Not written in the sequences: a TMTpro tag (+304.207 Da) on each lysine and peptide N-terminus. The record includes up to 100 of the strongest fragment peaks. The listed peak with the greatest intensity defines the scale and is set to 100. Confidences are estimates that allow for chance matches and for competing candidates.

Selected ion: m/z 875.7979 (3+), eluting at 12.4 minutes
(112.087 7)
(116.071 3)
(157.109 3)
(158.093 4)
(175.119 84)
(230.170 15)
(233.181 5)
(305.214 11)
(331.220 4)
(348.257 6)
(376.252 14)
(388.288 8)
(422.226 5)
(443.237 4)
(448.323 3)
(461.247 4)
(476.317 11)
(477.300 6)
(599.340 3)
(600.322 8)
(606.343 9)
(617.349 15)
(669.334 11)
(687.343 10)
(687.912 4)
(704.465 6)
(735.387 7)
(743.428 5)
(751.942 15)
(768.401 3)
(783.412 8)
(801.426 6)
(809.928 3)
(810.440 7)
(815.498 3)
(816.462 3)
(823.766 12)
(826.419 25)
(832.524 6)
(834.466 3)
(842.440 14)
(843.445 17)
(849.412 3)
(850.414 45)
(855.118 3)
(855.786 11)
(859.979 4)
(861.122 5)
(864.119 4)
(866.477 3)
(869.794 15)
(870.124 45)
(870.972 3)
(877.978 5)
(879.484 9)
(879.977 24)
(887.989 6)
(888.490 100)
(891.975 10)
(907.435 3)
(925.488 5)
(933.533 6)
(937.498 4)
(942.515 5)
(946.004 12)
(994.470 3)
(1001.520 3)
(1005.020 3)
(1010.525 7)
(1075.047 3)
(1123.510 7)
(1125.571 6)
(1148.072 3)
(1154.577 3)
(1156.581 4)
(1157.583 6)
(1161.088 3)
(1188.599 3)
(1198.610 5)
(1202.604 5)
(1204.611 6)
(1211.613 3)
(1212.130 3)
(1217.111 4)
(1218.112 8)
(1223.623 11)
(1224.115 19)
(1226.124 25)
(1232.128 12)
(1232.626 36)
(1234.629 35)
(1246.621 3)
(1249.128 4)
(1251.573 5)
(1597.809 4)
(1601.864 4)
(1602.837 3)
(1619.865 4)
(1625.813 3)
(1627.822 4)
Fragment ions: 175.119 = y1, 331.220 = y2, 617.349 = y5, 843.445 = y7, 422.226 = y7²⁺, 942.515 = y8, 687.912 = y9²⁺, 751.942 = y10²⁺, 816.462 = y11²⁺, 859.979 = y12²⁺, 888.490 = y13²⁺, 946.004 = y14²⁺, 1010.525 = y15²⁺, 1075.047 = y16²⁺, 1125.571 = y17²⁺, 376.252 = b1, 477.300 = b2, 606.343 = b3, 735.387 = b4, 850.414 = b5, 907.435 = b6, 994.470 = b7, 1123.510 = b8, 1251.573 = b9, 842.440 = b10²⁺, 891.975 = b11²⁺, 1005.020 = b13²⁺, 157.109 = y1-H2O, 158.093 = y1-NH3, 599.340 = y5-H2O, 600.322 = y5-NH3, 826.419 = y7-NH3, 925.488 = y8-NH3, 743.428 = y10-NH3²⁺, 879.484 = y13-H2O²⁺, 879.977 = y13-NH3²⁺, 937.498 = y14-NH3²⁺, 1001.520 = y15-H2O²⁺, 348.257 = a1, 869.794 = precursor-H2O³⁺, 870.124 = precursor-NH3³⁺, 443.237 = internal-ATNR, 669.334 = internal-PEATNR, 112.087 = imm. R-NH3, 305.214 = whole tag
Interpretation: ATEEDGSEQKVPEATNRR
Estimated confidence: 99%
Molecular formula: C96[13C]14H183N29[15N]4O40; Calculated monoisotopic mass: 2624.3651 Da; Precursor mass error: +2.6 ppm; Explained intensity: 61%; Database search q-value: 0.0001; Protein: Antithrombin-III (Serpinc1, P32261); Position in protein: 63-80; Observed mass: 2624.372 Da; Order not shown by the fragments: P12-E13, A14-N16

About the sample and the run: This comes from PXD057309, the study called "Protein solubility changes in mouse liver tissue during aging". Organism of origin: Mus musculus. Experimental condition: run type: fraction series; material: liver; fraction: 15. Protein cleavage by trypsin. For these measurements the instrument was Orbitrap Exploris 480 and fragmentation was done by HCD.